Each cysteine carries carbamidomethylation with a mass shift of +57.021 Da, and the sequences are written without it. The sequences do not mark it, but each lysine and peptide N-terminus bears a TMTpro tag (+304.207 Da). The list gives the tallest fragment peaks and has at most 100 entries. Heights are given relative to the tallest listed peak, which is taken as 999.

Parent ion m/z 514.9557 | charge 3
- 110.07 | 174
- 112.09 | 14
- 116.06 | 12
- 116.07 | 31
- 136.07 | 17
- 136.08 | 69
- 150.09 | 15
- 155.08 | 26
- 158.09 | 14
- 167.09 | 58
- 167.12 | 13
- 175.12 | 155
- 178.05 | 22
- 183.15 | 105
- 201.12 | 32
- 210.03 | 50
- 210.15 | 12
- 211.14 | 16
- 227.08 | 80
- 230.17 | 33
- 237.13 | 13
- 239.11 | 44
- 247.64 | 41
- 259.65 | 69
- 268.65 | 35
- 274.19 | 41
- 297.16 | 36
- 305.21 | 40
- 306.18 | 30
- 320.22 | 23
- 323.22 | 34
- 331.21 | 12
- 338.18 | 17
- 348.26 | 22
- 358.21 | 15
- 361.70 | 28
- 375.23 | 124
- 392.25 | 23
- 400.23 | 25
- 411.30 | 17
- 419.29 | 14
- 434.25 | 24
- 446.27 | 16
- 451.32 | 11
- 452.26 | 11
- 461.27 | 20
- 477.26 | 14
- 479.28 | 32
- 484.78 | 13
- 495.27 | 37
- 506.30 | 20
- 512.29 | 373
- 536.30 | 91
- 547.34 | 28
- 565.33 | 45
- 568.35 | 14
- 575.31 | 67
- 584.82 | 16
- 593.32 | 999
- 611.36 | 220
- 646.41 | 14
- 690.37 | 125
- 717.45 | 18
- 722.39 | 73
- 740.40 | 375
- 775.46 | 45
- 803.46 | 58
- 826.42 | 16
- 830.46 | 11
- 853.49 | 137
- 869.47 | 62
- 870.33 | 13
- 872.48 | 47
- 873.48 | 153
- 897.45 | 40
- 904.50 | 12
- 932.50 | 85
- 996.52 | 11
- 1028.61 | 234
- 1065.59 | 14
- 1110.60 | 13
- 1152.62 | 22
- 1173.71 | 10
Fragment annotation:
593.32 b(4)
740.40 y(6)
512.29 y(4)
611.36 y(5)
110.07 imm. H
175.12 y(1)
853.49 y(7)
690.37 b(5)
375.23 y(3)
183.15 int PI-CO
536.30 b(3)
932.50 b(7)
722.39 y(6)-H2O
575.31 b(4)-H2O
803.46 b(6)
775.46 a(6)
565.33 a(4)
239.11 int HT
274.19 y(2)
247.64 y(4)-H2O 2+
305.21 intact tag
495.27 y(4)-NH3
479.28 b(2)
201.12 int TV
306.18 y(5) 2+
361.70 y(6)-H2O 2+
155.08 int GP
392.25 b(1)
461.27 b(2)-H2O
338.18 int VHT
211.14 int PI
584.82 b(9) 2+
358.21 y(3)-NH3
112.09 imm. R-NH3
158.09 y(1)-NH3
237.13 int VH
904.50 a(7)
Assignment: SSGGPIEVHTVR
Chance of being right: 99%
Elemental formula: C60[13C]7H112N18[15N]2O21; Calculated monoisotopic mass: 1541.8486 Da; Explained intensity: 71%; Cleavages seen: 11 of 11; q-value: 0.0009; Stretches of unproven order: none

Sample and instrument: Digestion was done with trypsin. Data acquired on Orbitrap Exploris 480. Where isotope peaks gave a fragment's charge, it was converted to its singly charged m/z.